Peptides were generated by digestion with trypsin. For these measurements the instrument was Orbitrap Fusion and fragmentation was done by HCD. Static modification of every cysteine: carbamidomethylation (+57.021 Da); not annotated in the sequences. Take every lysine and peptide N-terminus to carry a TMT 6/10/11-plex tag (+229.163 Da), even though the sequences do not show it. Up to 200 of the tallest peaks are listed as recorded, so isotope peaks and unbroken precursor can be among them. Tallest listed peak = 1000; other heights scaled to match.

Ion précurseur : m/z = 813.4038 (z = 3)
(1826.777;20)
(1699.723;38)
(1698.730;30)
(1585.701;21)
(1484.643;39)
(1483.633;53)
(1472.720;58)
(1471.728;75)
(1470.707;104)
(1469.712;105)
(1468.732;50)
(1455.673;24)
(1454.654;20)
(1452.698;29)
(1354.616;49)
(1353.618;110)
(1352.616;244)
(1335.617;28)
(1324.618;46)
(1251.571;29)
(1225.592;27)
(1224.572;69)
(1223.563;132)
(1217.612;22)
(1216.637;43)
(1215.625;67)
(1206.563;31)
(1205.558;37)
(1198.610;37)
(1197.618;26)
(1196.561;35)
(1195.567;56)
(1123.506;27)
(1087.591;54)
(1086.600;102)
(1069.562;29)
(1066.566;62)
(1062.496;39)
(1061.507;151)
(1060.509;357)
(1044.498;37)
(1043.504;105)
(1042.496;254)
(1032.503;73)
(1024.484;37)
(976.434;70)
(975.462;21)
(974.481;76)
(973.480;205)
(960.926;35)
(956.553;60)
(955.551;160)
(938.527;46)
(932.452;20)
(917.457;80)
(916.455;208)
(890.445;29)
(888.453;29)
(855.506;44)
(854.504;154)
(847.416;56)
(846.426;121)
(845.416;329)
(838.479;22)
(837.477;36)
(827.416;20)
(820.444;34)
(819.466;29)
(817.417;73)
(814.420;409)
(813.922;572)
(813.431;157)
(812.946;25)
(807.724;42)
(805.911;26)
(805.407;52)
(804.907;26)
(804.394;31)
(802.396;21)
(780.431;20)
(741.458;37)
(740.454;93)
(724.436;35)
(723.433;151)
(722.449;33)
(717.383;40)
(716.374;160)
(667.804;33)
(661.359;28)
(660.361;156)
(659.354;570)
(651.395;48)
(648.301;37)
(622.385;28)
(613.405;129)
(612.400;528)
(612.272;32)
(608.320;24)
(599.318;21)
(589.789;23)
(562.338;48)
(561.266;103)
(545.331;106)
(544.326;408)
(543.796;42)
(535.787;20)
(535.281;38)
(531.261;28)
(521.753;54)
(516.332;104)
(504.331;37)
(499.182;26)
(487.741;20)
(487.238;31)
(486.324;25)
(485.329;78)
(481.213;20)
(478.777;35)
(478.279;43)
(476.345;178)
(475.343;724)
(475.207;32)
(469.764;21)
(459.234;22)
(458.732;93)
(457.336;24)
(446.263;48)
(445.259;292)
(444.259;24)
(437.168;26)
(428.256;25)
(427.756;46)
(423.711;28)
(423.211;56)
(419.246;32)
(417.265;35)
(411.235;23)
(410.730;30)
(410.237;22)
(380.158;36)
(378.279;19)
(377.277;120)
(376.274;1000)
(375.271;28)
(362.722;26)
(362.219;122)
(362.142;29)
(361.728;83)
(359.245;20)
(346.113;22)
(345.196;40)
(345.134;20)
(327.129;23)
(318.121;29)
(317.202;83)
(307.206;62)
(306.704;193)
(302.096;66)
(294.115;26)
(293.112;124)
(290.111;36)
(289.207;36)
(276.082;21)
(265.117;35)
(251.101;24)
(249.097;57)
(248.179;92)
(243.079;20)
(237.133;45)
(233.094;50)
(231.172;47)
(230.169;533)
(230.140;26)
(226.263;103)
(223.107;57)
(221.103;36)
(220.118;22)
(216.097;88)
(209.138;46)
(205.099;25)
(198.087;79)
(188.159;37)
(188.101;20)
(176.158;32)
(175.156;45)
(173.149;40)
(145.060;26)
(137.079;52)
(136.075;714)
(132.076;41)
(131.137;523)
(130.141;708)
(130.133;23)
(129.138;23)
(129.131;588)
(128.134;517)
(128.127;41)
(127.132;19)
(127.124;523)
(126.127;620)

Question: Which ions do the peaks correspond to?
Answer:
y(1) +K: 376.274
y(2) +V: 475.343
y(3) +H: 612.400
y(3)^2: 306.704
y(4) +Q: 740.454
y(5) +N: 854.504
y(5)^2: 427.756
y(6) +T: 955.551
y(6)^2: 478.279
y(7) +M: 1086.600
y(7)^2: 543.796
y(8) +E: 1215.625
y(8)^2: 608.320
b(1) +S: 317.202
b(2) +Q: 445.259
b(3) +V: 544.326
b(4) +N(deam): 659.354
b(5) +G: 716.374
b(6) +E: 845.416
b(7) +A: 916.455
b(8) +G: 973.480
b(9) +S: 1060.509
b(10) +Y: 1223.563
b(11) +E: 1352.616
b(12) +M: 1483.633
b(14) +TN: 1698.730
b(15) +Q: 1826.777
y(1)-17: 359.245
y(2)-18: 457.336
y(4)-18: 722.449
y(4)-17: 723.433
y(4)-17^2: 362.219
y(5)-17: 837.477
y(5)-17^2: 419.246
y(6)-17: 938.527
y(6)-17^2: 469.764
y(7)-17: 1069.562
y(7)-17^2: 535.281
y(8)-18: 1197.618
y(8)-17: 1198.610
y(8)-18^2: 599.318
b(6)-18: 827.416
b(9)-18: 1042.496
b(10)-18: 1205.558
a(1): 289.207
a(2): 417.265
a(3): 516.332
a(6): 817.417
a(10): 1195.567
a(11): 1324.618
parent-17^3: 807.724
int GS: 145.060
int TN-28: 188.101
int TN-18: 198.087
int MT-28: 205.099
int HV-28: 209.138
int TN: 216.097
int SY-28: 223.107
int MT: 233.094
int HV: 237.133
int SY: 251.101
int YE-28: 265.117
int YE: 293.112
int N(deam)GE: 302.096
int GSYE: 437.168
int TNQH: 481.213
imm Y: 136.075
intact tag: 230.169
tag reporter: 126.127
tag reporter: 127.124
tag reporter: 127.132
tag reporter: 128.127
tag reporter: 128.134
tag reporter: 129.131
tag reporter: 129.138
tag reporter: 130.133
tag reporter: 130.141
tag reporter: 131.137
imm Y+i: 137.079
intact tag+i: 231.172
int YE+i: 294.115
y(3)^2+i: 307.206
y(4)-17^2+i: 362.722
y(1)+i: 377.277
y(1)+2i: 378.279
y(5)^2+i: 428.256
b(2)+i: 446.263
y(2)+i: 476.345
y(6)^2+i: 478.777
y(7)-17^2+i: 535.787
b(3)+i: 545.331
y(3)+i: 613.405
b(4)+i: 660.361
b(4)+2i: 661.359
b(5)+i: 717.383
y(4)-17+i: 724.436
y(4)+i: 741.458
y(5)-17+i: 838.479
b(6)+i: 846.426
y(5)+i: 855.506
b(7)+i: 917.457
y(6)+i: 956.553
b(8)+i: 974.481
b(9)-18+i: 1043.504
b(9)-18+2i: 1044.498
b(9)+i: 1061.507
a(10)+i: 1196.561
b(10)-18+i: 1206.563
y(8)+i: 1216.637
b(10)+i: 1224.572
b(11)+i: 1353.618
b(11)+2i: 1354.616
b(12)+i: 1484.643
b(14)+i: 1699.723

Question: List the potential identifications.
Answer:
1) SQVN(deam)GEAGSYEMTNQHVK (prob. 0.99)